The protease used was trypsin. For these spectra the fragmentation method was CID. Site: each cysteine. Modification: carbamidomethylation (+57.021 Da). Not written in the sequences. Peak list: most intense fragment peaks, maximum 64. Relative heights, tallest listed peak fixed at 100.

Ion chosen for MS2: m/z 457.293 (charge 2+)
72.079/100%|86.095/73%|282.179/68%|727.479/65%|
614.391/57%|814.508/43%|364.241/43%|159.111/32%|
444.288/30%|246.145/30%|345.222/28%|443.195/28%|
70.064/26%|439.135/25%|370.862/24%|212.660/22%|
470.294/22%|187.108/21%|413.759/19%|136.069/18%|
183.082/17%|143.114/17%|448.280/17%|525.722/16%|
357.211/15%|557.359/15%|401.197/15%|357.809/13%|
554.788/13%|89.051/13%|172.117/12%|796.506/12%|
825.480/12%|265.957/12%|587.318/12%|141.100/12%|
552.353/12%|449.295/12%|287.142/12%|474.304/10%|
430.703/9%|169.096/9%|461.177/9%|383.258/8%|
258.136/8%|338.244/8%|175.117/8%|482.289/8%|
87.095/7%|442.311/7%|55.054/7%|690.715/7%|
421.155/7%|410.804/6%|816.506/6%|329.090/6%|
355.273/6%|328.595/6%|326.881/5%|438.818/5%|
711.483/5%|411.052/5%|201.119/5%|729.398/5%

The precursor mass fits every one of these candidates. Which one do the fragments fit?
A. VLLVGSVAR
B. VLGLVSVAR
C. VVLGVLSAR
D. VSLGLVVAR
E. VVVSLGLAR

Final answer: D, VSLGLVVAR.

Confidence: very high, 99%
Peaks accounted for: V immonium = 72.08, L/I immonium = 86.10, a2 = 159.11, b2-H2O = 169.10, y1 = 175.12, b2 = 187.11, b3-H2O = 282.18, y3 = 345.22, b4 = 357.21, y7++ = 364.24, y4 = 444.29, precursor-H2O++ = 448.28, b5 = 470.29, y6 = 614.39, y7 = 727.48, y8-H2O = 796.51, y8 = 814.51